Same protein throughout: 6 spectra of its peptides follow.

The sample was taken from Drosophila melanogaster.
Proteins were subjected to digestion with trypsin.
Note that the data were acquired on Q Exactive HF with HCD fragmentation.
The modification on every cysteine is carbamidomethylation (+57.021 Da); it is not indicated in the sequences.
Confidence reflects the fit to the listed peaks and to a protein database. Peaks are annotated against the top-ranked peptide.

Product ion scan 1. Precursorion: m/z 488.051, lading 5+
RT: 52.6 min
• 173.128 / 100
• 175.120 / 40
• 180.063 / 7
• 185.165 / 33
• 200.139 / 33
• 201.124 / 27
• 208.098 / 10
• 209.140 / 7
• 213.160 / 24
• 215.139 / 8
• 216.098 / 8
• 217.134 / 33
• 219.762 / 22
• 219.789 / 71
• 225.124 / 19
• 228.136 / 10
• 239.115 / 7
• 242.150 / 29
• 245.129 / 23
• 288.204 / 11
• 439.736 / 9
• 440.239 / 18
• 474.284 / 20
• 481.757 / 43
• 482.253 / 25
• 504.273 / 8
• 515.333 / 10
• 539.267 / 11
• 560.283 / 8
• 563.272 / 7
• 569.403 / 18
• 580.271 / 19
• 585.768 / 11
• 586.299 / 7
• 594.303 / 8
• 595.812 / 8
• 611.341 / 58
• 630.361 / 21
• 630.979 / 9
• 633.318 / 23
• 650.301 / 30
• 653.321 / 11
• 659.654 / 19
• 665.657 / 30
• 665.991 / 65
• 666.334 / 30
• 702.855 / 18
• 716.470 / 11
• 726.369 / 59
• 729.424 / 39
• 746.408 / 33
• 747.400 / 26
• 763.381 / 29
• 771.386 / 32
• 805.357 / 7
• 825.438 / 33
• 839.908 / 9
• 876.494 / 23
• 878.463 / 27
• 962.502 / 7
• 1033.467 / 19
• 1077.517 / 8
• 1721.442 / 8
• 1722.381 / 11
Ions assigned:
- 175.120: y1 +R
- 288.204: y2 +L
- 474.284: y3 +W
- 611.341: y4 +H
- 726.369: y5 +D
- 825.438: y6 +V
- 962.502: y7 +H
- 481.757: y7^2
- 1077.517: y8 +D
- 539.267: y8^2
- 595.812: y9^2 +I
- 653.321: y10^2 +D
- 702.855: y11^2 +V
- 771.386: y12^2 +H
- 839.908: y13^2 +H
- 560.283: y13^3
- 665.657: y16^3 +SQT
- 242.150: b2 +LQ
- 225.124: b2-NH3
- 665.991: y16^3 iso1
Peptide matches:
#1 LQSLSQTHHVDIDHVDHWLR (99%)

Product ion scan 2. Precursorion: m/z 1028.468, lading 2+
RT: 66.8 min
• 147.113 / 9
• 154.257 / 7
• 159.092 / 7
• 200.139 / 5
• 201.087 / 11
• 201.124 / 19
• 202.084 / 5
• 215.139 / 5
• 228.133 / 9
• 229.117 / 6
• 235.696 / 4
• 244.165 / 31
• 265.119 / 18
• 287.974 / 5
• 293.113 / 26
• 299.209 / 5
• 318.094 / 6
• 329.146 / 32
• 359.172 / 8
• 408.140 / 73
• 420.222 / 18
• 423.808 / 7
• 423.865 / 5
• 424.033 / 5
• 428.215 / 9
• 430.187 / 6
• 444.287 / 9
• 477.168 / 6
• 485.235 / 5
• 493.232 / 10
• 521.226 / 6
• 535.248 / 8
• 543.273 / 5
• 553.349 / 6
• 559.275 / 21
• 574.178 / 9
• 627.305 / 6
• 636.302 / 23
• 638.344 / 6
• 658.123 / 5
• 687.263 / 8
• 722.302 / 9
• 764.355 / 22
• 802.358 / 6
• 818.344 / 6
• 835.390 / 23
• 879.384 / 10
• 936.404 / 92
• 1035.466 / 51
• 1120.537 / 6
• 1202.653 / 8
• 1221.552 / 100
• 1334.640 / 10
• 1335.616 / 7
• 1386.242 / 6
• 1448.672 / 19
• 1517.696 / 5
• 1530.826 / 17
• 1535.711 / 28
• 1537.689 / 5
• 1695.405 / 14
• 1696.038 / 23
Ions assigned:
- 147.113: y1 +K
- 420.222: y3 +SW
- 535.248: y4 +D
- 636.302: y5 +T
- 764.355: y6 +Q
- 879.384: y7 +D
- 936.404: y8 +G
- 1035.466: y9 +V
- 1221.552: y10 +W
- 1334.640: y11 +I
- 1448.672: y12 +N
- 1535.711: y13 +S
- 293.113: b2 +YE
- 408.140: b3 +D
- 521.226: b4 +I
- 722.302: b6 +SN
- 835.390: b7 +I
- 1120.537: b9 +WV
- 1517.696: y13-H2O
- 818.344: b7-NH3
- 265.119: a2
- 493.232: a4
- 200.139: NI-CO internal
- 201.124: IS internal
- 228.133: NI internal
- 229.117: DI internal
- 159.092: Imm-W
Peptide matches:
#1 YEDISNIWVGDQTDSWK (99%)

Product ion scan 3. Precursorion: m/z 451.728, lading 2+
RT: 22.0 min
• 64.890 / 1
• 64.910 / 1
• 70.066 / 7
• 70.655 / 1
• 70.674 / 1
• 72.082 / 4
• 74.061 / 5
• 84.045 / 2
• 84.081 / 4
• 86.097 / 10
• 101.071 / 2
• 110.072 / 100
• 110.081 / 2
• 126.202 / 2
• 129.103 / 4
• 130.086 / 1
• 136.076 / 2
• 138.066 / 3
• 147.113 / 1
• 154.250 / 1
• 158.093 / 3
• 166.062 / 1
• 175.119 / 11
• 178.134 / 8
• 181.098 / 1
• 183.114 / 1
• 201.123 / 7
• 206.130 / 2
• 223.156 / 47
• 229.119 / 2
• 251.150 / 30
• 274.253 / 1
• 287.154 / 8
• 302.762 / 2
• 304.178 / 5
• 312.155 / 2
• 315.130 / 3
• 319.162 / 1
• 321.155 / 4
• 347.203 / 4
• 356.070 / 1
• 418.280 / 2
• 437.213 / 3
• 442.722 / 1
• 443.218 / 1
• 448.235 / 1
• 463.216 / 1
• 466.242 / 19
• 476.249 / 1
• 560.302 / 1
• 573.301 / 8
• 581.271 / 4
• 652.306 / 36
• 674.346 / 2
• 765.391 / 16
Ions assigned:
- 175.119: y1 +R
- 466.242: y3 +QY
- 581.271: y4 +D
- 652.306: y5 +A
- 765.391: y6 +L
- 251.150: b2 +HL
- 437.213: b4 +AD
- 158.093: y1-NH3
- 321.155: y2-NH3
- 448.235: y3-H2O
- 304.178: b3-H2O
- 223.156: a2
- 442.722: precursor-H2O^2
- 443.218: precursor-NH3^2
- 315.130: ADQ internal
- 84.045: Imm-Q-NH3
- 86.097: Imm-L/I
- 101.071: Imm-Q
- 110.072: Imm-H
- 136.076: Imm-Y
Peptide matches:
#1 HLADQYR (99%)
Probably co-isolated: EVTPEATR, charge 2, m/z 451.73; its peaks: b2 229.119, y3 347.203, y4 476.249, y5 573.301, y6 674.346

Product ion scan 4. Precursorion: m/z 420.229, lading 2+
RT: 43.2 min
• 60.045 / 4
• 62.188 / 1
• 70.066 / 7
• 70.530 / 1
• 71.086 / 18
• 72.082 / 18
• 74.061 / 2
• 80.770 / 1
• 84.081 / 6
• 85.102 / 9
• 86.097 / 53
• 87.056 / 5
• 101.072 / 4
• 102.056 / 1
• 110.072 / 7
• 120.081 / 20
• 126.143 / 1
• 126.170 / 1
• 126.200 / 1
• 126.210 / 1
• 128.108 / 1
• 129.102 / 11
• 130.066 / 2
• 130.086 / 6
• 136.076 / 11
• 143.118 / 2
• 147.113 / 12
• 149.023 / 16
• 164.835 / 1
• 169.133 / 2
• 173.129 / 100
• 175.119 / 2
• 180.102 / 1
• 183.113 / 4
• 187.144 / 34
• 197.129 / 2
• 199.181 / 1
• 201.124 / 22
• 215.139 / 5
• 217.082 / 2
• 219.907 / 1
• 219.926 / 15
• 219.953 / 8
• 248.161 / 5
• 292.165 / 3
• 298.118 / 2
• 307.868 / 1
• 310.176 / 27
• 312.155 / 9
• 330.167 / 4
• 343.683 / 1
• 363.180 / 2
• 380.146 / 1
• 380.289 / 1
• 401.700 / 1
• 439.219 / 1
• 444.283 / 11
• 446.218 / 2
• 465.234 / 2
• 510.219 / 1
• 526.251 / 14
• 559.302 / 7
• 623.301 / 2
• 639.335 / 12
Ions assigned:
- 147.113: y1 +K
- 310.176: y2 +Y
- 439.219: y3 +E
- 526.251: y4 +S
- 639.335: y5 +I
- 201.124: b2 +SL
- 129.102: y1-H2O
- 130.086: y1-NH3
- 292.165: y2-H2O
- 183.113: b2-H2O
- 60.045: a1
- 173.129: a2
- 217.082: SE internal
- 312.155: ISE-H2O internal
- 330.167: ISE internal
- 380.146: SEY internal
- 84.081: Imm-K-NH3
- 86.097: Imm-L/I
- 102.056: Imm-E
- 136.076: Imm-Y
Peptide matches:
#1 SLISEYK (99%)

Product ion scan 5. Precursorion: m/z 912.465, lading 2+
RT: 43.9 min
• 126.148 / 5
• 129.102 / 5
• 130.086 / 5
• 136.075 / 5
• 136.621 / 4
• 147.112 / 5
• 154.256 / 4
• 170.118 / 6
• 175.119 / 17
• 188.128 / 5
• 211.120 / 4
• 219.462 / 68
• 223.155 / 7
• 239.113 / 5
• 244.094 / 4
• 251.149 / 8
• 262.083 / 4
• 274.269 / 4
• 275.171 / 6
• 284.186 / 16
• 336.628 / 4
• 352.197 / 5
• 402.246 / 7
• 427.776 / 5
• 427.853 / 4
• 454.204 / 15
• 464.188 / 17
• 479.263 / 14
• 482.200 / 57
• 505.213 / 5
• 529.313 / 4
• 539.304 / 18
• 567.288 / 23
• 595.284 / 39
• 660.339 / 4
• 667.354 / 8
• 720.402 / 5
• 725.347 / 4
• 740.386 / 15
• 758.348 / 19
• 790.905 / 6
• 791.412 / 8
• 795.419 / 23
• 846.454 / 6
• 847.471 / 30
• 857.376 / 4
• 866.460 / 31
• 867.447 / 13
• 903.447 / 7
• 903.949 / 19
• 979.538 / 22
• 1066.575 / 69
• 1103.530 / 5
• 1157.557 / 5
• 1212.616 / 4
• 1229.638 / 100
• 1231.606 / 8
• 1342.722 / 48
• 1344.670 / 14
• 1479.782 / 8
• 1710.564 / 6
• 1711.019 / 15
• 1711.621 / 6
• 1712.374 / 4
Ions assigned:
- 175.119: y1 +R
- 402.246: y3 +QV
- 539.304: y4 +H
- 795.419: y6 +QQ
- 866.460: y7 +A
- 979.538: y8 +L
- 1066.575: y9 +S
- 1229.638: y10 +Y
- 1342.722: y11 +L
- 1479.782: y12 +H
- 244.094: b2 +DQ
- 482.200: b4 +TH
- 595.284: b5 +L
- 758.348: b6 +Y
- 1157.557: b10
- 1212.616: y10-NH3
- 464.188: b4-H2O
- 454.204: a4
- 567.288: a5
- 903.447: precursor-H2O^2
- 903.949: precursor-NH3^2
- 211.120: TH-CO internal
- 223.155: HL-CO internal
- 239.113: TH internal
- 251.149: HL internal
- 352.197: THL internal
- 136.075: Imm-Y
Peptide matches:
#1 DQTHLYSLAQQHQVR (99%)

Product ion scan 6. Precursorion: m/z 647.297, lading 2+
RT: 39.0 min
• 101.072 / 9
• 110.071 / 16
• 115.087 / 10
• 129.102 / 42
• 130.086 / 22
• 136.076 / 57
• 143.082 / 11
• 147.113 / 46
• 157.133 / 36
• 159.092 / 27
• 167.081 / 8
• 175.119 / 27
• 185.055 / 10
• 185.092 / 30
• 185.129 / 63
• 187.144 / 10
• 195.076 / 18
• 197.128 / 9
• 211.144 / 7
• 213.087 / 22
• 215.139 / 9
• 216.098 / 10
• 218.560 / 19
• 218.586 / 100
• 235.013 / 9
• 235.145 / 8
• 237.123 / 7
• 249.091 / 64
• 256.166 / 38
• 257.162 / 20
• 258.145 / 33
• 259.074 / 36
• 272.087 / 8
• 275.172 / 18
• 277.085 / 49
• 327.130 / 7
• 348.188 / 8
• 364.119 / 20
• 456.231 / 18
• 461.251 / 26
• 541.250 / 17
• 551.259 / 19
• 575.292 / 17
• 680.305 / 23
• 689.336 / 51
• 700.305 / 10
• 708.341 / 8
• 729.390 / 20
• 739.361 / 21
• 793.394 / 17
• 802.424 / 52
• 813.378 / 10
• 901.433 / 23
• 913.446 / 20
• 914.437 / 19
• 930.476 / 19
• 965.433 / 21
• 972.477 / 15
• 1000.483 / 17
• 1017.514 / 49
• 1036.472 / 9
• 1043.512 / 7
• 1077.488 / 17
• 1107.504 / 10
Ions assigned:
- 147.113: y1 +K
- 275.172: y2 +Q
- 461.251: y3 +W
- 575.292: y4 +N
- 689.336: y5 +N
- 802.424: y6 +L
- 930.476: y7 +Q
- 1017.514: y8 +S
- 277.085: b2 +M[+15.9949]E
- 364.119: b3 +S
- 129.102: y1-H2O
- 130.086: y1-NH3
- 257.162: y2-H2O
- 258.145: y2-NH3
- 913.446: y7-NH3
- 1000.483: y8-NH3
- 213.087: b2-CH4SO
- 259.074: b2-H2O
- 249.091: a2
- 101.072: Imm-Q
- 159.092: Imm-W
Peptide matches:
#1 M[+15.9949]ESQLNNWQK (99%)
Probably co-isolated: IAAAGDLETM[+15.9949]QR, charge 2, m/z 646.32; its peaks: y1 175.119, b2 185.129, b3 256.166, y4 551.259, y5 680.305, y6 793.394, y8 965.433, y9 1036.472, y10 1107.504

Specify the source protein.
Tiggrin (Tig, Q9VMD9).